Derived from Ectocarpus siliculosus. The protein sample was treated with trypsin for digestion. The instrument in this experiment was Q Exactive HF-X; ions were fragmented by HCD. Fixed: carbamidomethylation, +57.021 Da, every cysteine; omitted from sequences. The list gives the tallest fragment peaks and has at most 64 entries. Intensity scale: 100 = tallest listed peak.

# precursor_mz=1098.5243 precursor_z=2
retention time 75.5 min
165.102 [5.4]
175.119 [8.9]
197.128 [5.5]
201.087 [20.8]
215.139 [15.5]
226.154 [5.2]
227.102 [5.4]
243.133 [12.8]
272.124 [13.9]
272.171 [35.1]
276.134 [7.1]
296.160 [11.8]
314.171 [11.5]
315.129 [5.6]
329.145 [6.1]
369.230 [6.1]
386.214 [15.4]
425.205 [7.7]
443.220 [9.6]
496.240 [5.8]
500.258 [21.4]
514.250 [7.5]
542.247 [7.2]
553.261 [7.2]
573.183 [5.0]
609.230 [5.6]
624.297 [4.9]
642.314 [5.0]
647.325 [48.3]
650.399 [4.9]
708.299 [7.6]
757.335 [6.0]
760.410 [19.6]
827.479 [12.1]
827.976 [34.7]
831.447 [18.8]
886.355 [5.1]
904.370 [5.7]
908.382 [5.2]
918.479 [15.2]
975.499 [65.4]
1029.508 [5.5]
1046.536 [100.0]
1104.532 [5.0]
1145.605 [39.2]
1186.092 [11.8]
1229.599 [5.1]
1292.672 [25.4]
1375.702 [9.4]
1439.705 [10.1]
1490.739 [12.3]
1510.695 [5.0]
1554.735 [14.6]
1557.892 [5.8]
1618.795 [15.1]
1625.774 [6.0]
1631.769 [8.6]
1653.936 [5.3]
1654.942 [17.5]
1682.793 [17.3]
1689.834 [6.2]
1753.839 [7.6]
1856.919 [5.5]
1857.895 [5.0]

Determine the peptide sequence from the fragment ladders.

With a charge of 2+, the precursor at m/z 1098.5243 amounts to 2195.034 Da as a neutral molecule.

Here is the y series, read from the C-terminus and starting from water plus a proton (19.018):
y1 175.119: +156.101 = R
y2 272.171: +97.052 = P
y3 386.214: +114.043 = N
y4 500.258: +114.044 = N
y5 647.325: +147.067 = F
y6 760.410: +113.085 = L/I
y7 831.447: +71.037 = A
y8 918.479: +87.032 = S
y9 975.499: +57.020 = G
y10 1046.536: +71.037 = A
y11 1145.605: +99.069 = V
y12 1292.672: +147.067 = F
y13 1439.705: +147.033 = M(+15.99)
y14 1554.735: +115.030 = D
y15 1625.774: +71.039 = A
y16 1682.793: +57.019 = G
y17 1753.839: +71.046 = A
Last y -> MH+ (whole peptide): 442.20 = a gap (residues unknown)

b series (read from the N-terminus; start 1.007, a proton):
b2 243.133: +242.126 = a gap, perhaps E + L/I, or K + N
b3 314.171: +71.038 = A
b5 514.250: +200.079 = a gap, perhaps A + E
b 642.314: +128.064 = a gap, perhaps Q, or A + G
b 757.335: +115.021 = D
b 904.370: +147.035 = M(+15.99)

Across the two ladders, b 314.171 to the complement of y 1753.839: 129.04 = E

Together the steps give <gap 242.126>AEAGADM(+15.99)FVAGSALFNNPR, with each open stretch written as its mass. L is written for L/I.

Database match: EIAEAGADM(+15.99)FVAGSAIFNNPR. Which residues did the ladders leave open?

Gap 242.126 -> EI (242.127)
Peptide mass: 2195.032 Da (calculated).

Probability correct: 0.99
Interpreted peaks: y1 175.12, int. AE 201.09, a2 215.14, b2 243.13, int. AEA 272.12, y2 272.17, b3-H2O 296.16, b3 314.17, int. AGAD 315.13, int. AEAG 329.15, y3 386.21, b4-H2O 425.21, b5-H2O 496.24, y4 500.26, b5 514.25, b6-H2O 553.26, b7-H2O 624.30, b7 642.31, y5 647.33, b8 757.34, y6 760.41, y7 831.45, b9-H2O 886.36, b9 904.37, y8 918.48, y9 975.50, y10-NH3 1029.51, y10 1046.54, y11 1145.61, y12 1292.67, y13-CH4SO 1375.70, y13 1439.71, y14-CH4SO 1490.74, y14 1554.74, y16-CH4SO 1618.80, y15 1625.77, y16 1682.79, y17-CH4SO 1689.83, y17 1753.84